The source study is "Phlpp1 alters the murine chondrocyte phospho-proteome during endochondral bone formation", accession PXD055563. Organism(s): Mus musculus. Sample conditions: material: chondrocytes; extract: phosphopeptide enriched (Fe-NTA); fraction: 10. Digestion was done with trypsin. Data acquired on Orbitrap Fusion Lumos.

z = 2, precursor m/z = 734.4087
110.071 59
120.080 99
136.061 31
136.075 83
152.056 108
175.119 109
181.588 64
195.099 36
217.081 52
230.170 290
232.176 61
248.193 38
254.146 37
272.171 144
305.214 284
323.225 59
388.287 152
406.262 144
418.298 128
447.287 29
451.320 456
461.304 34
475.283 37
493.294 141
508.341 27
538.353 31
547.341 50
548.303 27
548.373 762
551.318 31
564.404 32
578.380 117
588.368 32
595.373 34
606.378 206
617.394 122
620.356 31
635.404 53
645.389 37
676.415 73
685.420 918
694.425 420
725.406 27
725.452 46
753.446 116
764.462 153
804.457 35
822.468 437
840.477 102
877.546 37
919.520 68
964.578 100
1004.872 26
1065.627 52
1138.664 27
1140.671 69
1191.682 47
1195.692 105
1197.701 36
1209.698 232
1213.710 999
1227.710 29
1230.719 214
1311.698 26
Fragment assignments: y1 (451.320), y2 (548.373), b1 (406.262), b2 (493.294), b3 (606.378), b4 (753.446), y3-H3PO4 (617.394), y4-H3PO4 (764.462), y5-H3PO4 (877.546), y6-H3PO4 (964.578), b2-H2O (475.283), b3-H2O (588.368), b5-H3PO4 (822.468), b6-H3PO4 (919.520), a3 (578.380), a4 (725.452), precursor-H3PO4^2 (685.420), precursor-H2O^2 (725.406), imm F (120.080), whole tag (305.214)
Assignment: [TMTpro]-TSLFS[Phospho]PK[TMTpro] (prob. 99%)
Modifications: a TMTpro tag on the N-terminus, phosphorylation on S5 and a TMTpro tag on K7 | Elemental formula: C52[13C]14H109N10[15N]4O20P | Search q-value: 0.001 | From protein: Nucleoporin NDC1 (Ndc1, Q8VCB1) | Position in protein: 430-436 | Taxon: Mus musculus